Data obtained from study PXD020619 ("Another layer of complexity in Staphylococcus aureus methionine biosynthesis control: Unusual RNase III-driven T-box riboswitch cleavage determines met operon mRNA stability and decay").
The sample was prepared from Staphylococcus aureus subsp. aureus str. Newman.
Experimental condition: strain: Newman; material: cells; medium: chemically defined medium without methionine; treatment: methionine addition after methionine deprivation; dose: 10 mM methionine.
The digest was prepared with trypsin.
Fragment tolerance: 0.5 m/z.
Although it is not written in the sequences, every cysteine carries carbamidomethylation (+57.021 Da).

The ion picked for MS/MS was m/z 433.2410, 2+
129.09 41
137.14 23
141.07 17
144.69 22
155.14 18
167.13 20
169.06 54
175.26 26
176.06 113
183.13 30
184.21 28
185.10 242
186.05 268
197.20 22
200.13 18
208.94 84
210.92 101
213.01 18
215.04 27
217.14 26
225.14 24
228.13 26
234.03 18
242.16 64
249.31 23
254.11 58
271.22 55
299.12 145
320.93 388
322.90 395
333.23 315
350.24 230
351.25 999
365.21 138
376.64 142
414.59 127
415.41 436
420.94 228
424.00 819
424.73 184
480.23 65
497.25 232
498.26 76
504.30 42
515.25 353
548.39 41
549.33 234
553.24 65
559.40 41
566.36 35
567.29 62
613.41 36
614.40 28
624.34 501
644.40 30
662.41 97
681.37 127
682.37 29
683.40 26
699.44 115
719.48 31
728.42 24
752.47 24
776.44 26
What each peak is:
- y1-H2O+, 167.13
- b2-NH3+, 169.06
- y1+, 185.10
- b2+, 186.05
- a3+, 271.22
- b3+, 299.12
- y2-H2O+, 333.23
- y2+, 351.25
- parent-H2O++, 424.00
- b5-H2O+, 497.25
- b5+, 515.25
- y4-H2O+, 549.33
- y4+, 567.29
- y5-H2O+, 662.41
- b6+, 681.37
- b6+ isotope, 682.37
- y6-H2O+, 776.44
Assignment: ANITDR(+10.01)R(+10.01) [very likely]
Chemical formula: C21[13C]12H60N6[15N]8O12; Error: -0.7 ppm; Explained intensity: 49%; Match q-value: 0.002; Source protein: Uncharacterized protein (NWMN_0191, A0A0H3K6H8); Species: Staphylococcus aureus; Precursor neutral mass: 864.467 Da; Order taken from the database: A1-N2, T4-D5